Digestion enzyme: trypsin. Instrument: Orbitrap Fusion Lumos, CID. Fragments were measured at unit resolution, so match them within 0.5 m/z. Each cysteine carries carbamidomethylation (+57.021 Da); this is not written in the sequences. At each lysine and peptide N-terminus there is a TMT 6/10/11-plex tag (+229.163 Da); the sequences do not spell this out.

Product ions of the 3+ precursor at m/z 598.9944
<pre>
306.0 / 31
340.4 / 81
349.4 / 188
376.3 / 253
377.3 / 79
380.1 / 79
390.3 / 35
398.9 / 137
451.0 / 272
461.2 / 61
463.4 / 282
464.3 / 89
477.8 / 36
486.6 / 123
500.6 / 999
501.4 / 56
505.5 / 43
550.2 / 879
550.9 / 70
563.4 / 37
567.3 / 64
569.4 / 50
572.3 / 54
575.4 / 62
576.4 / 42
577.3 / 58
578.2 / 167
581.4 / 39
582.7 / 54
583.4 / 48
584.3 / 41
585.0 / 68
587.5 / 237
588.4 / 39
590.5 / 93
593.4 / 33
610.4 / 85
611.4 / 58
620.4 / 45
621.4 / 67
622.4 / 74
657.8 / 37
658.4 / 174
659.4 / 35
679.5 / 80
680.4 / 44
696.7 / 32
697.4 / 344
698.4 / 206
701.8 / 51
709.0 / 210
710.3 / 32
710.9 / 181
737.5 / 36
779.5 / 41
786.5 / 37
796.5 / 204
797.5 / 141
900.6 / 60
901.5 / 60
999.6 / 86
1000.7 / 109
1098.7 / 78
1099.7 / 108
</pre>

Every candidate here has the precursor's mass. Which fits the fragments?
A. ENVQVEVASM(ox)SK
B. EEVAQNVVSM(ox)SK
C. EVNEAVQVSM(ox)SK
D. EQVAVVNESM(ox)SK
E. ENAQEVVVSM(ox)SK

B
Count the b and y ions that match: 8 for A, 16 for B, 12 for C, 9 for D and 11 for E.

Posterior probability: 99%
Peaks accounted for: 349.4 is y4(2+) | 376.3 is y1 | 377.3 is y1 M+1 | 398.9 is y5(2+) | 451.0 is b6(2+) | 463.4 is y2 | 464.3 is y2 M+1 | 500.6 is b7(2+) | 505.5 is y7(2+) | 550.2 is b8(2+) | 587.5 is b3 | 588.4 is b3 M+1 | 610.4 is y3 | 658.4 is b4 | 659.4 is b4 M+1 | 679.5 is y4-H2O | 697.4 is y4 | 698.4 is y4 M+1 | 786.5 is b5 | 796.5 is y5 | 900.6 is b6 | 999.6 is b7 | 1098.7 is b8